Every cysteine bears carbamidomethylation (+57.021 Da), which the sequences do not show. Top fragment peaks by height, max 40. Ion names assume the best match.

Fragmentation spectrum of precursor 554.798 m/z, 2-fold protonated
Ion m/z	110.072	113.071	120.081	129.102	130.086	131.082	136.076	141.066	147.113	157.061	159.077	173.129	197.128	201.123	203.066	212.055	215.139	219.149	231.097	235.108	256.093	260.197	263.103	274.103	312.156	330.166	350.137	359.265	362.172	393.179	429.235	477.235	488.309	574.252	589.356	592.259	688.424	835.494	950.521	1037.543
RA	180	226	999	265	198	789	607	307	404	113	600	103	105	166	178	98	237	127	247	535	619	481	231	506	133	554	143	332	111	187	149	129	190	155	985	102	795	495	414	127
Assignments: 147.113: y(1) +K; 260.197: y(2) +L; 359.265: y(3) +V; 488.309: y(4) +E; 589.356: y(5) +T; 688.424: y(6) +V; 835.494: y(7) +F; 950.521: y(8) +D; 1037.543: y(9) +S; 159.077: b(2) +AS; 274.103: b(3) +D; 129.102: y(1)-H2O; 130.086: y(1)-NH3; 141.066: b(2)-H2O; 256.093: b(3)-H2O; 131.082: a(2); 173.129: int(VT-CO); 201.123: int(VT); 203.066: int(SD); 231.097: int(TE); 235.108: int(DF-CO); 263.103: int(DF); 312.156: int(VTE-H2O); 330.166: int(VTE); 350.137: int(SDF); 362.172: int(DFV); 429.235: int(VTEV); 477.235: int(FVTE); 120.081: imm(F)
Proposed sequence: ASDFVTEVLK (99%)
Modified residues: none
Monoisotopic mass: 1107.5812 Da
Bond coverage: 9 of 9
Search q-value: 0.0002
Specificity: one end was not made by the enzyme
Residues the ladder does not order: none

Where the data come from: This one is from Saccharomyces cerevisiae. Yeast grown in YPD to OD600 1.0; bead-beater lysis; anti-FLAG or IgG bead pull-down of tagged bait; on-bead reduction, alkylation, trypsin digestion; C18 desalting; nanoLC (PepMap C18, 70 min gradient) on Q Exactive HF, DDA; Proteome Discoverer search with phosphosites. Experimental condition: material: affinity-purified protein complexes from cell lysate; medium: YPD rich medium; time: grown to OD600 1.0; extract: anti-FLAG or IgG bead affinity purification, on-bead trypsin digest. The protease used was trypsin. Fragmentation: HCD; instrument: Q Exactive HF.